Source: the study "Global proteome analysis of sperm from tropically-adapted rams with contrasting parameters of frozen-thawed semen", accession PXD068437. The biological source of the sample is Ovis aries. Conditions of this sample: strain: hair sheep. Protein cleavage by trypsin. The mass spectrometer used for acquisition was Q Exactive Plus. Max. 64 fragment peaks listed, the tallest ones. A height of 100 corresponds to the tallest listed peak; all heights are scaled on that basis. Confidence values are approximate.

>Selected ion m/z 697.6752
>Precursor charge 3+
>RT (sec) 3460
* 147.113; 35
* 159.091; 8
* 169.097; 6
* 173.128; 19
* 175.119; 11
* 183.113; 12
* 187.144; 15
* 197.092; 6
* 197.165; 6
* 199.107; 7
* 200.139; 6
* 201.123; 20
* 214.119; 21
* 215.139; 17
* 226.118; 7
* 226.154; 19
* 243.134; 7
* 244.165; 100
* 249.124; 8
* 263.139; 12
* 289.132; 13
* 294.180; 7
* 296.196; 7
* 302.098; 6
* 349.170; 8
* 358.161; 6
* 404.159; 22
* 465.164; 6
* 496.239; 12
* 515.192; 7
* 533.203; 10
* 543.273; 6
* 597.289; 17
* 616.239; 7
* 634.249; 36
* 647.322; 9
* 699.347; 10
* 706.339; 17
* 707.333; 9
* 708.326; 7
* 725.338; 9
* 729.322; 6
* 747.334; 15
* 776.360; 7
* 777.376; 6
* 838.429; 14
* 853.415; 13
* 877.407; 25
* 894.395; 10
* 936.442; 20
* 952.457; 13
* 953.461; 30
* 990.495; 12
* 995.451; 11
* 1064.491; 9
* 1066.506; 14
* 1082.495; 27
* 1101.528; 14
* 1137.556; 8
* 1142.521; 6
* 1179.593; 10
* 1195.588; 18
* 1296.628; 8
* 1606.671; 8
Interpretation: KIGDEYFTFITEC[+57.0215]KDPK
Match confidence: 99%
Mods: carbamidomethylation on C13
Formula: C95H143N21O30S
Backbone bonds with an ion: 10 of 16
Precursor neutral mass: 2090.004 Da
Peak annotations: y1 at 147.113, y2 at 244.165, y5 at 647.322, y6 at 776.360, y7 at 877.407, y8 at 990.495, y9 at 1137.556, b5 at 543.273, b6 at 706.339, b7 at 853.415, b9 at 1101.528, y2-H2O at 226.154, b4-NH3++ at 199.107, b5-H2O++ at 263.139, b8-H2O at 936.442, int(GDE) at 302.098, int(C[+57.0215]KD) at 404.159, int(GDEY) at 465.164, int(EC[+57.0215]KD) at 533.203
Probably co-isolated: VTLEDLQTFSDK (2+), giving b2 at 201.123, y3 at 349.170, y4 at 496.239, y5 at 597.289, y7 at 838.429, y8 at 953.461, y9 at 1082.495, y10 at 1195.588, y11 at 1296.628